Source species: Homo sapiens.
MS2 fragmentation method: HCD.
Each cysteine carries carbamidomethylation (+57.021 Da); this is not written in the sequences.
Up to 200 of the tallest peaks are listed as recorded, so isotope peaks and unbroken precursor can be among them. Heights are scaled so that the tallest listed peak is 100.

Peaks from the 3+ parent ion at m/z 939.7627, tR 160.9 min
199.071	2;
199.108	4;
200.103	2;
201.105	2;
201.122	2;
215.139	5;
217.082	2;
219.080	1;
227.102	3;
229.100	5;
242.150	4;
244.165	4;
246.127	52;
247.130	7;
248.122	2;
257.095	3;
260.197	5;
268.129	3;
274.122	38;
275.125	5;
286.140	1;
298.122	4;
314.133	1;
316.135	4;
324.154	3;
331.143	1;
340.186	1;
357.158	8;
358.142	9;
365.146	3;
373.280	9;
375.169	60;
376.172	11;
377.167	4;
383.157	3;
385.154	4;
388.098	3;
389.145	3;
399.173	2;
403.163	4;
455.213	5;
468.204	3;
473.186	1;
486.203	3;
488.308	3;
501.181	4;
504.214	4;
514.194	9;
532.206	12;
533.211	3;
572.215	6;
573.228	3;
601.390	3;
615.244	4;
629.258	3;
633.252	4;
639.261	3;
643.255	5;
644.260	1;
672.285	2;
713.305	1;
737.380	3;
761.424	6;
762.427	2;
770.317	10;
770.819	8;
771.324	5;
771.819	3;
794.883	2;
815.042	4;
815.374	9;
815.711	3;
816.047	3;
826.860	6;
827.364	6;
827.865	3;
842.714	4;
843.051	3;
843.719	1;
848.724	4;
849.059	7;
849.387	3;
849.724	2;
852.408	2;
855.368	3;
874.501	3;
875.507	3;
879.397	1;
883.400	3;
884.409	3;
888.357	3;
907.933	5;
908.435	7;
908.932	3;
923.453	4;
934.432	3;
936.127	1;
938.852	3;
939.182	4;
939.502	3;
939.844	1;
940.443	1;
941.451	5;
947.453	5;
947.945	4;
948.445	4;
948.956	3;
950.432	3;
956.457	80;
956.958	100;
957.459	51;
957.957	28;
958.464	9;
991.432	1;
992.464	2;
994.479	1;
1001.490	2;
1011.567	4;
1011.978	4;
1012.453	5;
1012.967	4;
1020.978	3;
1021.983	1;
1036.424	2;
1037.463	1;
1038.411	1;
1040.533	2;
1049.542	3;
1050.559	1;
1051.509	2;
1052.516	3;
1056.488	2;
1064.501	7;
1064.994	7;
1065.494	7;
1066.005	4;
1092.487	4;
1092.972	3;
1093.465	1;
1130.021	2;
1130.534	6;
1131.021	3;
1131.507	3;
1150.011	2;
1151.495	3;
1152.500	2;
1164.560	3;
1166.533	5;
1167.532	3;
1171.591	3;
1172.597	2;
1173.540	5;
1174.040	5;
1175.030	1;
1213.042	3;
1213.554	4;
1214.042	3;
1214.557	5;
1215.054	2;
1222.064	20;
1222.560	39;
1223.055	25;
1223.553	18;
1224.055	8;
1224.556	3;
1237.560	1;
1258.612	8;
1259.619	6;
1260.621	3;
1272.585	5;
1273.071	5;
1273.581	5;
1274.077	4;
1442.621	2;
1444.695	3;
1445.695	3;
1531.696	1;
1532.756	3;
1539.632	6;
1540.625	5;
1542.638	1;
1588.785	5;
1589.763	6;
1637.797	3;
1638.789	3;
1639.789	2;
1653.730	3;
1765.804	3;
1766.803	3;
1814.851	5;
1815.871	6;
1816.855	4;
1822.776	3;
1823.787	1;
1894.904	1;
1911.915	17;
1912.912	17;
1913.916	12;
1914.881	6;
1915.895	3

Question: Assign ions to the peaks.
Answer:
ion	m/z
y(2) +LK	260.197
y(3) +L	373.280
y(4) +D	488.308
y(5) +L	601.390
y(6) +C	761.424
y(7) +L	874.501
y(8) +H	1011.567
y(9) +C	1171.591
y(10) +S	1258.612
y(11) +W	1444.695
y(13) +GS	1588.785
y(13)^2+	794.883
y(15) +PE	1814.851
y(15)^2+	907.933
y(16) +P	1911.915
y(16)^2+	956.457
y(17)^2+ +E	1020.978
y(18)^2+ +S	1064.501
y(19)^2+ +M	1130.021
y(20)^2+ +S	1173.540
y(21)^2+ +P	1222.064
y(21)^3+	815.042
y(22)^2+ +T	1272.585
y(22)^3+	848.724
b(2) +CL	274.122
b(3) +T	375.169
y(16)-NH3	1894.904
y(16)-H2O^2+	947.453
y(17)-H2O^2+	1011.978
y(17)-NH3^2+	1012.453
y(21)-H2O^2+	1213.042
b(3)-H2O	357.158
b(6)-H2O	672.285
b(8)-H2O	888.357
a(2)	246.127
internal SE-H2O	199.071
internal TP	199.108
internal LT	215.139
internal SE	217.082
internal SM	219.080
internal EP	227.102
internal TPS-H2O	268.129
internal TPS	286.140
internal PSM-H2O	298.122
internal SEP	314.133
internal PSM	316.135
internal EPP	324.154
internal GSW	331.143
internal CLD	389.145
internal PSMS	403.163
internal PSMSE	532.206
internal PSMSEP	629.258
a(2) 13C	247.130
b(2) 13C	275.125
b(3) 13C	376.172
internal PSMSE 13C	533.211
y(6) 13C	762.427
y(21)^3+ 13C	815.374
y(21)^3+ 13C2	815.711
y(21)^3+ 13C3	816.047
y(22)^3+ 13C	849.059
y(22)^3+ 13C2	849.387
y(22)^3+ 13C3	849.724
y(7) 13C	875.507
y(15)^2+ 13C	908.435
y(15)^2+ 13C2	908.932
y(16)^2+ 13C	956.958
y(16)^2+ 13C2	957.459
y(16)^2+ 13C3	957.957
y(18)^2+ 13C	1064.994
y(18)^2+ 13C2	1065.494
y(18)^2+ 13C3	1066.005
y(9) 13C	1172.597
y(20)^2+ 13C	1174.040
y(21)-H2O^2+ 13C	1213.554
y(21)^2+ 13C	1222.560
y(21)^2+ 13C2	1223.055
y(21)^2+ 13C3	1223.553
y(10) 13C	1259.619
y(10) 13C2	1260.621
y(11) 13C	1445.695
y(16) 13C	1912.912
y(16) 13C2	1913.916

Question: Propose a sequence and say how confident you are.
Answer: CLTPSMSEPPEGSWSCHLCLDLLK
Confidence: very high, 99%